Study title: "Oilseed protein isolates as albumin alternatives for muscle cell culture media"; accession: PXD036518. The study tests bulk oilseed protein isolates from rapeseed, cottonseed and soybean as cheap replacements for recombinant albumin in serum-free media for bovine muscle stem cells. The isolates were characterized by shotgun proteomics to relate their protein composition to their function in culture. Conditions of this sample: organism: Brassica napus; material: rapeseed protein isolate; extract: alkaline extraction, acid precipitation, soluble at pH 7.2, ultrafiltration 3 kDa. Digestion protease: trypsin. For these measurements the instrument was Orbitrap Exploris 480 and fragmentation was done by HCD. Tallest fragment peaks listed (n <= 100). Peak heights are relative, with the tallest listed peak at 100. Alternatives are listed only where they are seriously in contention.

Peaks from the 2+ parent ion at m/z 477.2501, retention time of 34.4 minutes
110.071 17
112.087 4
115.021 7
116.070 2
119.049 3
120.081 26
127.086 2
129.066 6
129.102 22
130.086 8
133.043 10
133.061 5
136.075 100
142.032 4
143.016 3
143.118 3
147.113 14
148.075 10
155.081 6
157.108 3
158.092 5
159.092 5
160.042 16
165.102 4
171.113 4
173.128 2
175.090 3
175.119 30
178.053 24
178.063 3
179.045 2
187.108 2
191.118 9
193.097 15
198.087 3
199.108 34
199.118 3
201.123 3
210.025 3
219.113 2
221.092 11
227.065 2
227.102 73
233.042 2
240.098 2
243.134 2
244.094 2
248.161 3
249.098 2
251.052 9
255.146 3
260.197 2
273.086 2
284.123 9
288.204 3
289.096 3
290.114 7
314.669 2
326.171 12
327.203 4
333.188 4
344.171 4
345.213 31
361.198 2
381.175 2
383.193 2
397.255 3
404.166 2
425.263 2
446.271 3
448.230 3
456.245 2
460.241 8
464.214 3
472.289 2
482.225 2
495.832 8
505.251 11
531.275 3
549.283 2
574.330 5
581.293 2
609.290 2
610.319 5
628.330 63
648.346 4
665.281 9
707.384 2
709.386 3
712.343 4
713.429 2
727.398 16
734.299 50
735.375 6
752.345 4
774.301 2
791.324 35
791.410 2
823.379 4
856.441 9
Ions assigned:
y1+ +K	147.113
y2+ +T	248.161
y3+ +P	345.213
y5+ +GE	531.275
y6+ +P	628.330
y6++	314.669
y7+ +V	727.398
y8+ +E	856.441
b2+ +PE	227.102
b3+ +V	326.171
b6+ +PGE	609.290
y1-H2O+	129.102
y1-NH3+	130.086
y3-H2O+	327.203
y4-H2O+	456.245
y6-H2O+	610.319
y7-H2O+	709.386
a2+	199.108
a6+	581.293
int(PGE)	284.123
int(PGEP)	381.175
int(EVPG)	383.193
int(PGEPT)	482.225
Putative peptide: PEVPGEPTK (confidence 99%)
Mods: none; Elemental formula: C42H68N10O15; Theoretical neutral mass: 952.4866 Da; Bonds covered: 7 of 8; Cleavage: one end was not made by the enzyme